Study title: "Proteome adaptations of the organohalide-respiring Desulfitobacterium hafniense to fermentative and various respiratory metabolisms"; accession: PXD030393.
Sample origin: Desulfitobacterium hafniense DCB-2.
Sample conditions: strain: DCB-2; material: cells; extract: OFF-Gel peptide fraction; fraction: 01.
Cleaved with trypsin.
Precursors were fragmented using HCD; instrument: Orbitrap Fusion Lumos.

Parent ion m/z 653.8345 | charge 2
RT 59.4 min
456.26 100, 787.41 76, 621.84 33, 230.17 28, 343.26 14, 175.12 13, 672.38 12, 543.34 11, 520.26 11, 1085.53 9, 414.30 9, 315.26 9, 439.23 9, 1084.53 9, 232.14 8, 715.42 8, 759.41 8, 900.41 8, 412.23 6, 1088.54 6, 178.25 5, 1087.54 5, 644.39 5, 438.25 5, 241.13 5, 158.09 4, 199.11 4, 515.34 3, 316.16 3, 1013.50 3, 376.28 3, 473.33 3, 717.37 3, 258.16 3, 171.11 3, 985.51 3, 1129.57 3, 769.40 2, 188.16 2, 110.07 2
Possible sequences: {"[+229.1629]-LAEEDPTM[+15.9949]R": "99%"}
Modified residues: a TMT 6/10/11-plex tag on the N-terminus and oxidation on M8
Formula: C51[13C]4H92N13[15N]O20S
Monoisotopic mass: 1305.6438 Da
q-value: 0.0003
Protein: Elongation factor G (Dhaf_2972, B8FYS2)
Location: 408-416
Species: Desulfitobacterium hafniense
Precursor neutral mass: 1305.654 Da
Residues whose order the peaks leave open: P6-T7
Peak identities:
158.09 y1-NH3
175.12 y1
230.17 cleaved tag
258.16 y2-CH4SO
315.26 a1
343.26 b1
414.30 b2
456.26 y4-CH4SO
515.34 a3
520.26 y4
543.34 b3
621.84 precursor-CH4SO(2+)
644.39 a4
672.38 b4
759.41 a5
769.40 b5-H2O
787.41 b5
900.41 y8-CH4SO
985.51 b7